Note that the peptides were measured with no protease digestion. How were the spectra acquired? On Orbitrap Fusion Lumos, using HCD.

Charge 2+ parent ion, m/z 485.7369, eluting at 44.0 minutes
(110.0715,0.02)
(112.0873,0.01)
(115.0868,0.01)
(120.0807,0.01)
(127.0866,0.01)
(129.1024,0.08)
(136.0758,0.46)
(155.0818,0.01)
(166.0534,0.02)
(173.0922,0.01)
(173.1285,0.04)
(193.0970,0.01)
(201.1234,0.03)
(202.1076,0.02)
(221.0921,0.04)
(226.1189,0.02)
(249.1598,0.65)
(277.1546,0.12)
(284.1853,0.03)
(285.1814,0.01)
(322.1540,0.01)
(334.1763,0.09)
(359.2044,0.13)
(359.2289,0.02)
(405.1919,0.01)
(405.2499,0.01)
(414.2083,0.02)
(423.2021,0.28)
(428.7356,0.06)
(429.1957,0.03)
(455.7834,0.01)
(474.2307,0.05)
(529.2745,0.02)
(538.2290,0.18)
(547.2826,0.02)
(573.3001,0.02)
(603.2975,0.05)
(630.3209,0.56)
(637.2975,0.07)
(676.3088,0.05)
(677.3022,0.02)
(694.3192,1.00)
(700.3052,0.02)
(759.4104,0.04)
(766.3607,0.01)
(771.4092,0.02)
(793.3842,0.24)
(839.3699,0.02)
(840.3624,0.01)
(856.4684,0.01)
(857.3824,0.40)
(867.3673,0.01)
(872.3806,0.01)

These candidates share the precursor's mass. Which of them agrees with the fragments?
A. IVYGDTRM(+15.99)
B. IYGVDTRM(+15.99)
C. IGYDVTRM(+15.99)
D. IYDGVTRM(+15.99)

Choice B, IYGVDTRM(+15.99).

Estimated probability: 99%
Identified fragments: 112.0873 immonium R-NH3; 136.0758 immonium Y; 166.0534 y1+; 193.0970 internal YG-CO; 221.0921 internal YG; 249.1598 a2+; 277.1546 b2+; 322.1540 y2+; 334.1763 b3+; 359.2044 y3-CH4SO+; 405.1919 y3-H2O+; 423.2021 y3+; 429.1957 y7++; 474.2307 y4-CH4SO+; 538.2290 y4+; 573.3001 y5-CH4SO+; 630.3209 y6-CH4SO+; 637.2975 y5+; 676.3088 y6-H2O+; 694.3192 y6+; 793.3842 y7-CH4SO+; 839.3699 y7-H2O+; 840.3624 y7-NH3+; 857.3824 y7+